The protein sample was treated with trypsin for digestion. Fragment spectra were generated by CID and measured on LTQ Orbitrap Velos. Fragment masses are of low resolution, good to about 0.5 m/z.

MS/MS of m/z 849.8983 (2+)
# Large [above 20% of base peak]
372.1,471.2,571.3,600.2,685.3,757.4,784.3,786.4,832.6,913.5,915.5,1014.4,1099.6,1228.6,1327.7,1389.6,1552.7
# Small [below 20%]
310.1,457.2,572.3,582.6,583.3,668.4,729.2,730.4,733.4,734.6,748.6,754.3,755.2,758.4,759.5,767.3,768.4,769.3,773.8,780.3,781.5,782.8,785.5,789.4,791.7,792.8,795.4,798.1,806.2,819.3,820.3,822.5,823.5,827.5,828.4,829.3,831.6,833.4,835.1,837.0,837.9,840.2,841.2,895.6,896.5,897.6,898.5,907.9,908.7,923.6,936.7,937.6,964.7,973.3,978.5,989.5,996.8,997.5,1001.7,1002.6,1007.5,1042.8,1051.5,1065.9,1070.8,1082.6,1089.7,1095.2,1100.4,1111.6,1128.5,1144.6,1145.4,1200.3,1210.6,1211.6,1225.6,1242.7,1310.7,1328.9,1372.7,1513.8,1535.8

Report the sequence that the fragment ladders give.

The precursor m/z of 849.8983 at charge 2+ translates to a neutral mass of 1697.782 Da.

y series | from C-terminus | start H2O + H+ (19.018):
y2 310.1: +291.1 = a gap that fits K/Q + Y (order open)
y4 571.3: +261.2 = a gap that fits F + N, or M(+15.99) + N (order open)
y5 685.3: +114.0 = N
y6 784.3: +99.0 = V
y7 913.5: +129.2 = E
y8 1099.6: +186.1 = W
y9 1228.6: +129.0 = E
y10 1327.7: +99.1 = V
y11 1513.8: +186.1 = W
Subtracting the last y ion from MH+: 185.0 = a gap that fits A + N, or G + K/Q (order open)

Starting from a proton (1.007), the b series reads from the N-terminus:
b ion 372.1: +371.1 = a gap of unknown composition
b ion 471.2: +99.1 = V
b ion 600.2: +129.0 = E
b ion 786.4: +186.2 = W
b ion 915.5: +129.1 = E
b ion 1014.4: +98.9 = V
b ion 1128.5: +114.1 = N
b ion 1242.7: +114.2 = N
b ion 1389.6: +146.9 = F
b ion 1552.7: +163.1 = Y
Step from the final b ion to the whole peptide (MH+ - H2O): 128.1 = K/Q

These singly charged ions give only part of the sequence: {185.0}WVEWEVNNFY(K/Q).

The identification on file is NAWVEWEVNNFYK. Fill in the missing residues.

- NA: calculated 185.080, observed 185.0
Whole peptide: calculated 1697.784 Da, measured 1697.782.

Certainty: 0.99
Ion assignments:
y2	310.1
b3	372.1
y3 or y7²⁺	457.2
b4	471.2
y4	571.3
b5-NH3	583.3
b5	600.2
y5-NH3	668.4
y5	685.3
y11²⁺	757.4
b6-H2O	768.4
y6	784.3
b6	786.4
prec-H2O²⁺	841.2
y7-NH3	896.5
y7-NH3 isotope	897.6
b7-NH3	898.5
y7	913.5
b7	915.5
b8-NH3	997.5
b8	1014.4
y8-NH3	1082.6
y8	1099.6
y8 isotope	1100.4
b9	1128.5
y9-H2O	1210.6
y9-NH3	1211.6
b10-NH3	1225.6
y9	1228.6
b10	1242.7
y10-NH3	1310.7
y10	1327.7
y10 isotope	1328.9
b11	1389.6
y11	1513.8
b12-NH3	1535.8
b12	1552.7